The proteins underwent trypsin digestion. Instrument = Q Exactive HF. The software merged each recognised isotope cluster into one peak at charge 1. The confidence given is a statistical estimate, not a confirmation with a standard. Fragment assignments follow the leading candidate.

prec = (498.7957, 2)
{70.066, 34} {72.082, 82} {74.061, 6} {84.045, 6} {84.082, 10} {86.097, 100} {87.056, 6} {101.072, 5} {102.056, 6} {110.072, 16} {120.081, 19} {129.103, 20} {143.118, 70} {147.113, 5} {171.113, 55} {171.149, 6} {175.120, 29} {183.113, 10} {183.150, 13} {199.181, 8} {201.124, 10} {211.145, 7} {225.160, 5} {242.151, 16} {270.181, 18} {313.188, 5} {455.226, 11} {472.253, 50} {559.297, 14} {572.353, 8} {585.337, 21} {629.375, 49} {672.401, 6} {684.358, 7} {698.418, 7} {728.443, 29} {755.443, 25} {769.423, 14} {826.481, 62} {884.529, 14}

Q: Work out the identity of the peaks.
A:
- 175.120: y1 +R
- 472.253: y4 +PAE
- 585.337: y5 +L
- 698.418: y6 +L
- 755.443: y7 +G
- 826.481: y8 +A
- 171.113: b2 +AV
- 242.151: b3 +A
- 455.226: y4-NH3
- 143.118: a2
- 183.150: int. LP-CO
- 211.145: int. LP
- 70.066: P immonium
- 72.082: V immonium
- 84.045: E-H2O immonium
- 86.097: L/I immonium
- 102.056: E immonium

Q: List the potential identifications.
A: AVAGLLPAER, 0.99

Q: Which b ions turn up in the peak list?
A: b2 and b3.

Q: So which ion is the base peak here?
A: Peak at m/z 86.097, assigned L/I immonium: the immonium ion of leucine or isoleucine.

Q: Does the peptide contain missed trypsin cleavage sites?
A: No missed sites.